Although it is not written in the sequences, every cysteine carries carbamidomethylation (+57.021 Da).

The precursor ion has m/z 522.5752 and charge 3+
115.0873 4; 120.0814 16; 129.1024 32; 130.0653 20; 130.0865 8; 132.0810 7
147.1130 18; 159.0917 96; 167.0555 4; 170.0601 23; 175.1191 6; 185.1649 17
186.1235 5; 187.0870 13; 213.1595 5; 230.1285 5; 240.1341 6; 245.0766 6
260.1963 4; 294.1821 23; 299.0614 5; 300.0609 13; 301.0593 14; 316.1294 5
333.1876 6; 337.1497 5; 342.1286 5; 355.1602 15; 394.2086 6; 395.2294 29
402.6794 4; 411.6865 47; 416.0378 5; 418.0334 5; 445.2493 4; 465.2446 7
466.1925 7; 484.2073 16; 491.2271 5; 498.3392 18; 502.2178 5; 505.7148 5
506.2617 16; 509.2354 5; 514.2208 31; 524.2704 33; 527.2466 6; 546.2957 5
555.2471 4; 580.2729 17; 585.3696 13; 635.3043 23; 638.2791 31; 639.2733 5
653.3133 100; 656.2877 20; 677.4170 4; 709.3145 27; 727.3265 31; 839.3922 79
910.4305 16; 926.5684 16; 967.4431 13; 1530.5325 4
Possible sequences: {"EKDEPGAWEETFK": 0.99}
PTMs: none | Formula: C70H100N16O25 | Theoretical neutral mass: 1564.7046 Da | Precursor mass error: -0.5 ppm | Intensity explained: 69% | Backbone bonds with an ion: 10 of 12 | Protein: Neutral alpha-glucosidase AB (GANAB, Q14697) | Protein's organism: Homo sapiens | Measured neutral mass: 1564.704 Da
Fragment ions:
imm F	120.0814
y1-H2O	129.1024
y1-NH3	130.0865
y1	147.1130
imm W	159.0917
b3²⁺	187.0870
b2-H2O	240.1341
internal-DE	245.0766
y2	294.1821
internal-WE	316.1294
internal-DEP	342.1286
b3-H2O	355.1602
y3	395.2294
y6-NH3²⁺	411.6865
b4-H2O	484.2073
b4	502.2178
y4-H2O	506.2617
y4	524.2704
y5-H2O	635.3043
b6-H2O	638.2791
y5	653.3133
b6	656.2877
b7-H2O	709.3145
b7	727.3265
y6	839.3922
y7	910.4305
y8	967.4431

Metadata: The sample originates from Homo sapiens. Sample conditions: run type: fraction series; strain: Hep3B; material: cells; health: hepatocellular carcinoma; method: Q Exactive, data-dependent LC-MS/MS; fraction: fraction 18. How were the ions fragmented? By HCD.